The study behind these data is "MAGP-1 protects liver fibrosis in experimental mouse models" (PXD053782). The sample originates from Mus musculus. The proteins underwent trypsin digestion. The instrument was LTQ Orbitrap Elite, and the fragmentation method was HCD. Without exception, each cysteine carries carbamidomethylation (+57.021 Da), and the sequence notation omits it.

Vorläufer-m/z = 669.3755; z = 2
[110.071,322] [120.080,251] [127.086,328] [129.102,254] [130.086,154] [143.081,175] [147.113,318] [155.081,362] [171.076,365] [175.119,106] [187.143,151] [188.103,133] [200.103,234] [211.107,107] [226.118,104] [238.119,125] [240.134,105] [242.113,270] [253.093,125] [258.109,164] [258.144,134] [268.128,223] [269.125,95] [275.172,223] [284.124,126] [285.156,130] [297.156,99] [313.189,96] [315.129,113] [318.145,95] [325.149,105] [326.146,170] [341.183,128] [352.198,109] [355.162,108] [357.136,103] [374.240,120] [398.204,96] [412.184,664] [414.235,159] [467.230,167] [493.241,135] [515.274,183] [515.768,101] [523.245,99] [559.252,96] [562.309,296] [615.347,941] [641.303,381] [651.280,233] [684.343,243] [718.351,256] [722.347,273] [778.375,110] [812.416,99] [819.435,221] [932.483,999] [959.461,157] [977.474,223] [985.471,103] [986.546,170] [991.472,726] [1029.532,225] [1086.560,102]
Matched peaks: 110.07 (imm. H); 129.10 (y1-H2O); 130.09 (y1-NH3); 147.11 (y1); 187.14 (a2); 258.14 (y2-H2O); 352.20 (b3); 467.23 (b4); 562.31 (y10²⁺); 986.55 (y9)
What it could be:
* TLHDQLVLAAEK, high
Modifications: none
Calculated mass: 1336.7351 Da
Precursor mass error: +1.0 ppm
Protein match: Angiotensinogen (Agt, P11859)
Location: 74-85
Protein's organism: Mus musculus
Observed mass: 1336.736 Da